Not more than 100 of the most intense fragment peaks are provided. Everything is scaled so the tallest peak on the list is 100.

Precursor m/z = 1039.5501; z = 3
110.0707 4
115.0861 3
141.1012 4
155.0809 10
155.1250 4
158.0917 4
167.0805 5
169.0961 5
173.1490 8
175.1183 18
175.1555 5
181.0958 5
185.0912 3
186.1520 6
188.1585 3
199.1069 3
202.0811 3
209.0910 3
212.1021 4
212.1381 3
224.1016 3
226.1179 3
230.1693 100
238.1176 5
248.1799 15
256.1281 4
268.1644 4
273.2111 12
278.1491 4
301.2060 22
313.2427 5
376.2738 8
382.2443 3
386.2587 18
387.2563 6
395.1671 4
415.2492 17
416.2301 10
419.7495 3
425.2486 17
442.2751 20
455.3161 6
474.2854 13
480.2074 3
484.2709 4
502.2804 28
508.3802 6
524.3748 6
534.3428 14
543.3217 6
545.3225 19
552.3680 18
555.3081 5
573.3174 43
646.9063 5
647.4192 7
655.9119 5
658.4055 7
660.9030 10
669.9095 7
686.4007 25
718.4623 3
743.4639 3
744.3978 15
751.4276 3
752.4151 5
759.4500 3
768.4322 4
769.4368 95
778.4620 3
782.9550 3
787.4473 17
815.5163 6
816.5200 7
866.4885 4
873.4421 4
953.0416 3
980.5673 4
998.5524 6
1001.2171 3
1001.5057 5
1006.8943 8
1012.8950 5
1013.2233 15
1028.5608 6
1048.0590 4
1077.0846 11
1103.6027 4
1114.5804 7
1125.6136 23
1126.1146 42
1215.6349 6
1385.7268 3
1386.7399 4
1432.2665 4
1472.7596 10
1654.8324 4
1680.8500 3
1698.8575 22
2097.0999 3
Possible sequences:
  (tmt)-ANSALT(ph)PPK(tmt)PESGLTLQESNTPGLR - firm
Molecular formula: C126[13C]8H225N34[15N]2O46P
Calculated mass: 3115.6320 Da
Mass error: -1.1 ppm
Matched intensity: 70%
Backbone bonds with an ion: 19 of 24
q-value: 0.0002
Protein: Specifically androgen-regulated gene protein (SARG, Q9BW04)
Residues: 451-475
Organism: Homo sapiens
Neutral mass: 3115.628 Da
Order not fixed by the main ion series: P10-E11, G13-L14, S19-N20, P22-L24
Fragment matches: [(175.1183, "y1"), (442.2751, "y4"), (543.3217, "y5"), (744.3978, "y7"), (873.4421, "y8"), (1001.5057, "y9"), (1114.5804, "y10"), (1215.6349, "y11"), (1385.7268, "y13"), (1472.7596, "y14"), (1698.8575, "y16"), (1028.5608, "y17++"), (1077.0846, "y18++"), (1125.6136, "y19++"), (301.2060, "b1"), (415.2492, "b2"), (502.2804, "b3"), (573.3174, "b4"), (686.4007, "b5"), (158.0917, "y1-NH3"), (425.2486, "y4-NH3"), (1680.8500, "y16-H2O"), (484.2709, "b3-H2O"), (555.3081, "b4-H2O"), (769.4368, "b6-H3PO4"), (866.4885, "b7-H3PO4"), (660.9030, "b9-H3PO4++"), (953.0416, "b15-H3PO4++"), (273.2111, "a1"), (387.2563, "a2"), (474.2854, "a3"), (545.3225, "a4"), (658.4055, "a5"), (1006.8943, "parent-H3PO4+++"), (155.0809, "int. PG"), (181.0958, "int. TP-H2O"), (199.1069, "int. TP"), (202.0811, "int. NS"), (238.1176, "int. TPG-H2O"), (256.1281, "int. TPG"), (268.1644, "int. PGL"), (455.3161, "int. PK(tmt)"), (552.3680, "int. PPK(tmt)"), (778.4620, "int. PPK(tmt)PE"), (230.1693, "cleaved tag"), (1126.1146, "y19++ M+1"), (1386.7399, "y13 M+1")]

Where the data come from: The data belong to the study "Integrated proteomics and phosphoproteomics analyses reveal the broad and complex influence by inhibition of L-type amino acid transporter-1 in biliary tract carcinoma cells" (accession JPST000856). The origin of the sample is Homo sapiens. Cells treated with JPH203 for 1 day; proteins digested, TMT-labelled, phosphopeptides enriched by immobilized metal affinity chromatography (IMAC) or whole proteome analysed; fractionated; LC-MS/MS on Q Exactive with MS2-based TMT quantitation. Sample conditions: strain: HuCCT1; material: biliary tract cancer cells; extract: IMAC phosphopeptide enrichment. The sample was digested using trypsin. The data come from Q Exactive.